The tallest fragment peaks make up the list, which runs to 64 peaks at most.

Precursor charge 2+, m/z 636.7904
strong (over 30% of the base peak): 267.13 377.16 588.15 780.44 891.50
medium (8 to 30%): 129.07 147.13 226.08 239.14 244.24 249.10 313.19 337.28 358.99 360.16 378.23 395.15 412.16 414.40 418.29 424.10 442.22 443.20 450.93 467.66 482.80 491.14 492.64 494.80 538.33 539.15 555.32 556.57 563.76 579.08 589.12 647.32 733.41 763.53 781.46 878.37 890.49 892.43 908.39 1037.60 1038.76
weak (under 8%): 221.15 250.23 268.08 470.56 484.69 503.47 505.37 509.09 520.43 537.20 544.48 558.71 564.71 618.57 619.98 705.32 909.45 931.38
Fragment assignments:
mz,ion
147.13,y1
244.24,y2
878.37,y7
267.13,b2
395.15,b3
733.41,b6
129.07,y1-18
226.08,y2-18
313.19,y3-98
442.22,y4-98
555.32,y5-98
780.44,y7-98
908.39,y8-98
1037.60,y9-98
249.10,b2-18
377.16,b3-18
931.38,b8-98
239.14,a2
705.32,a6
588.15,prec-98(2+)
909.45,y8-98+i
1038.76,y9-98+i
Putative peptide: HEQPQIES[Phospho]PK
Confidence: confident
Mods: phosphorylation on S8; Precursor error: +9.0 ppm; Share of listed intensity explained: 55%; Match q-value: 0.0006; From protein: Cytosolic Fe-S cluster assembly factor CFD1 (CFD1, P40558); Location: 284-293; Species: Saccharomyces cerevisiae

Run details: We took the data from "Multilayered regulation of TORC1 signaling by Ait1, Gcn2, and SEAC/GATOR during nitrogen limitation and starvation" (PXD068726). The sample originates from Saccharomyces cerevisiae. Proteolytic enzyme: trypsin. Instrument of acquisition: Orbitrap Fusion Lumos. Fragments were measured at unit resolution, so match them within 0.5 m/z.